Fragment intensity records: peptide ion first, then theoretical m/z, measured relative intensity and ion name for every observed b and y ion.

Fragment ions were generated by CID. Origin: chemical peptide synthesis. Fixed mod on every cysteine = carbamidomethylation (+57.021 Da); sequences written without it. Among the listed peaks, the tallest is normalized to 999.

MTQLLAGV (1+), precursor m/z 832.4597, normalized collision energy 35
* 359.229 / 20 = y4
* 361.154 / 30 = b3
* 472.313 / 30 = y5
* 474.238 / 110 = b4
* 587.322 / 450 = b5
* 600.372 / 50 = y6
* 658.359 / 999 = b6
* 701.419 / 70 = y7
* 715.381 / 879 = b7

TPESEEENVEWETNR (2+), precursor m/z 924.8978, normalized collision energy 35
* 289.162 / 20 = y2
* 328.150 / 50 = b3
* 390.210 / 160 = y3
* 415.182 / 30 = b4
* 519.252 / 350 = y4
* 544.225 / 70 = b5
* 673.268 / 120 = b6
* 705.331 / 789 = y5
* 802.310 / 150 = b7
* 825.848 / 20 = y13(2+)
* 834.374 / 999 = y6
* 874.374 / 240 = y14(2+)
* 916.353 / 250 = b8
* 933.442 / 250 = y7
* 1015.421 / 320 = b9
* 1047.485 / 500 = y8
* 1144.464 / 260 = b10
* 1176.528 / 440 = y9
* 1305.571 / 420 = y10
* 1330.543 / 140 = b11
* 1434.613 / 170 = y11
* 1459.586 / 120 = b12
* 1521.645 / 340 = y12
* 1560.634 / 30 = b13
* 1650.688 / 100 = y13
* 1674.677 / 20 = b14

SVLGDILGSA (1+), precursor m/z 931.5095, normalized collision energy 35
* 347.193 / 10 = y4
* 460.277 / 70 = y5
* 472.240 / 100 = b5
* 575.304 / 20 = y6
* 585.324 / 460 = b6
* 632.325 / 70 = y7
* 698.408 / 719 = b7
* 745.409 / 500 = y8
* 755.430 / 440 = b8
* 842.462 / 999 = b9